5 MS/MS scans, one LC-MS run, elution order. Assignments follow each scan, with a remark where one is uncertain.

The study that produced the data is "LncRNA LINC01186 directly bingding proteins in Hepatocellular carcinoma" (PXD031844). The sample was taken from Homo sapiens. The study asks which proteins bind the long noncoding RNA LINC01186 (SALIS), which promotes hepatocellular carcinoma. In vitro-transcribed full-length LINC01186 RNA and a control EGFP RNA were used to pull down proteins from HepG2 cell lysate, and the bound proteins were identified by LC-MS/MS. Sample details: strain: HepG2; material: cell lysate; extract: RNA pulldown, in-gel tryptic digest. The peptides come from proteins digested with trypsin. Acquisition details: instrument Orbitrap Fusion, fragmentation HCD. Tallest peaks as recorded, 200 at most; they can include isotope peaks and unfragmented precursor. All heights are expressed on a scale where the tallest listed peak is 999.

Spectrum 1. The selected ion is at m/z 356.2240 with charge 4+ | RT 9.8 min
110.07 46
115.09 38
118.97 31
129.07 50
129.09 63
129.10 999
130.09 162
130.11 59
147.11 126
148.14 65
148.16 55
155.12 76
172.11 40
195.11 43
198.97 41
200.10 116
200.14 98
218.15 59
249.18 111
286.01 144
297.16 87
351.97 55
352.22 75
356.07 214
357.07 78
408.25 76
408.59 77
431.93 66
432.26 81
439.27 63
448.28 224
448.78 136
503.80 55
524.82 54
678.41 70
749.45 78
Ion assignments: [(129.10, "y1-H2O"), (130.09, "y1-NH3"), (130.11, "y1-H2O M+1"), (147.11, "y1"), (200.10, "int AGA"), (200.14, "b2"), (218.15, "y2"), (297.16, "int PAGA"), (351.97, "prec-NH3(4+)"), (352.22, "prec-NH3(4+) M+1"), (408.25, "y13(3+)"), (408.59, "y13(3+) M+1"), (431.93, "y14(3+)"), (432.26, "y14(3+) M+1"), (448.28, "y9(2+)"), (448.78, "y9(2+) M+1")]
Sequence: KAGAAKPRKPAGAAK 0.85
Mass error: +3.0 ppm | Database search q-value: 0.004 | Precursor neutral mass: 1420.867 Da

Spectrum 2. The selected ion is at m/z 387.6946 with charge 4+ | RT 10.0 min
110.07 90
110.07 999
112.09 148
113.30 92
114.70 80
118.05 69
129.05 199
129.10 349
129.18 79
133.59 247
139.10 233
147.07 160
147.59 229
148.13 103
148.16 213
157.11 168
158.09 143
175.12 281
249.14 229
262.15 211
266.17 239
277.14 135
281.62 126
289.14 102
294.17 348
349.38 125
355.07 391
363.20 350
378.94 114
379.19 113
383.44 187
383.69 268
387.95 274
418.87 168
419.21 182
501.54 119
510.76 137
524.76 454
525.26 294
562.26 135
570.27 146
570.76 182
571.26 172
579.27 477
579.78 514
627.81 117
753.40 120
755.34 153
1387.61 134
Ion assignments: [(110.07, "immonium H"), (112.09, "immonium R-NH3"), (147.59, "b2(2+)"), (157.11, "y1-H2O"), (158.09, "y1-NH3"), (175.12, "y1"), (262.15, "y2"), (266.17, "a2"), (277.14, "b2-NH3"), (294.17, "b2"), (363.20, "y3"), (383.44, "prec-NH3(4+)"), (383.69, "prec-NH3(4+) M+1"), (418.87, "y12(3+)"), (524.76, "b10(2+)"), (525.26, "b10(2+) M+1"), (570.27, "y11-H2O(2+)"), (570.76, "y11-NH3(2+)"), (571.26, "y11-NH3(2+) M+1"), (579.27, "y11(2+)"), (579.78, "y11(2+) M+1"), (627.81, "y12(2+)")]
Sequence: RHPGGDRTGNHTSR 0.90
Mass error: +2.0 ppm | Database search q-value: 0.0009 | Precursor neutral mass: 1546.749 Da

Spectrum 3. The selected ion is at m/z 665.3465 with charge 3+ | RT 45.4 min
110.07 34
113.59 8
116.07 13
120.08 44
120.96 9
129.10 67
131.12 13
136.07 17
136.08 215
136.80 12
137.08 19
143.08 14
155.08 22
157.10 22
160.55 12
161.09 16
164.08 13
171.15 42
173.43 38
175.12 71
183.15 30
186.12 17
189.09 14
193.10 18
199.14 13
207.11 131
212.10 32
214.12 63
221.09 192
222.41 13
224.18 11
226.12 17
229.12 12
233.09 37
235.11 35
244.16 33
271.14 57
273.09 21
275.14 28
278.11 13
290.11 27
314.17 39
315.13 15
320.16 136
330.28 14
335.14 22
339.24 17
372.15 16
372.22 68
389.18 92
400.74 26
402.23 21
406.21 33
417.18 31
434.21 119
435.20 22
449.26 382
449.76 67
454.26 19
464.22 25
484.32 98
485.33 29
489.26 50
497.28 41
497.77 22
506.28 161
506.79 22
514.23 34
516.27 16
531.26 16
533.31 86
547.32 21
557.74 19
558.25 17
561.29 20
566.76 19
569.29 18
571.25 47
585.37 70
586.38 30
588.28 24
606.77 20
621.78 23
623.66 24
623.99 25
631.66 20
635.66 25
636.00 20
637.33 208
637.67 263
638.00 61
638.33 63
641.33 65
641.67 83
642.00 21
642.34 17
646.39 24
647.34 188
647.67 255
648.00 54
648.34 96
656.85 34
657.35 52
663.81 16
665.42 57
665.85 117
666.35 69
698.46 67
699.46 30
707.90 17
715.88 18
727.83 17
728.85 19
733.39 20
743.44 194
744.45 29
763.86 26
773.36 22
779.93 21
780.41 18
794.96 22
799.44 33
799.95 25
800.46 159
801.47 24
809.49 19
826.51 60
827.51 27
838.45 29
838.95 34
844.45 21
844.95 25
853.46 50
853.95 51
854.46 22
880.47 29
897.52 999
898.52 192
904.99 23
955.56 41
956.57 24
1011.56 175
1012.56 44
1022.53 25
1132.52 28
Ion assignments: [(372.22, "y8(2+)"), (400.74, "y9(2+)"), (449.26, "y10(2+)"), (449.76, "y10(2+) M+1"), (743.44, "y8"), (744.45, "y8 M+1"), (800.46, "y9"), (801.47, "y9 M+1"), (897.52, "y10"), (898.52, "y10 M+1")]
Sequence: AGAAAGGRGGGAWGPGRGGAGGLR 0.60
Precursor neutral mass: 1993.018 Da

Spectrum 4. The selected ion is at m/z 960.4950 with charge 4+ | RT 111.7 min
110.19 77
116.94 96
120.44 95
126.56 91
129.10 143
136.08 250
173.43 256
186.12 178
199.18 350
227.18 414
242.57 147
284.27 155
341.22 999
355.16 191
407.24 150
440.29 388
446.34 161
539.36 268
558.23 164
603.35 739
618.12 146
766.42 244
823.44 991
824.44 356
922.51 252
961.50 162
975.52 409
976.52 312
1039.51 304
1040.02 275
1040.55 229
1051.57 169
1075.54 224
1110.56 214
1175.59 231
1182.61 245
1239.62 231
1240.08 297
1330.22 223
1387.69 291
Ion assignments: [(129.10, "y1-H2O"), (136.08, "immonium Y"), (186.12, "int KG"), (199.18, "a2"), (227.18, "b2"), (341.22, "b3"), (407.24, "y3"), (440.29, "b4"), (539.36, "y5-CH4SO"), (603.35, "y5"), (766.42, "y6"), (823.44, "y7"), (824.44, "y7 M+1"), (922.51, "y8"), (1182.61, "b10-NH3")]
Sequence: ILNVPQELYEKGYVKDVDDGLQAAEEVGYPVM[+15.9949]IK 0.60
Precursor neutral mass: 3837.951 Da

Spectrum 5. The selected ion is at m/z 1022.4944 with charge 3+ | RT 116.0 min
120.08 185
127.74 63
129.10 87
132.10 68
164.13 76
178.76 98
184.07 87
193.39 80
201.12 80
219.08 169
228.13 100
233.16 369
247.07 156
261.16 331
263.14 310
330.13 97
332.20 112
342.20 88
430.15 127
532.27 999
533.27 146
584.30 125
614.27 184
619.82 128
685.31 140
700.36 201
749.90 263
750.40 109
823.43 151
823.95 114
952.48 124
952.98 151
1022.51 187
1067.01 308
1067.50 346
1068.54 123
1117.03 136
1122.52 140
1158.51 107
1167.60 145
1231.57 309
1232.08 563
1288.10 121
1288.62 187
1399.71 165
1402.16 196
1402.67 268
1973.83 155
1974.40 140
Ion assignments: [(120.08, "immonium F"), (132.10, "y1"), (219.08, "int DM-CO"), (233.16, "a2"), (247.07, "int DM"), (261.16, "b2"), (263.14, "y2"), (330.13, "int DVD"), (332.20, "b3"), (700.36, "b14(2+)"), (749.90, "b15(2+)"), (750.40, "b15(2+) M+1"), (823.43, "b16(2+)"), (952.48, "b18(2+)"), (952.98, "b18(2+) M+1"), (1067.01, "b21(2+)"), (1067.50, "b21(2+) M+1"), (1231.57, "b24(2+)"), (1232.08, "b24(2+) M+1"), (1288.10, "b25(2+)"), (1399.71, "b14"), (1402.16, "b27(2+)")]
Sequence: FLAPKDKPSGDTAAVFEEGGDVDDLLDMI 0.90
Mass error: +0.9 ppm | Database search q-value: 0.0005 | Precursor neutral mass: 3064.461 Da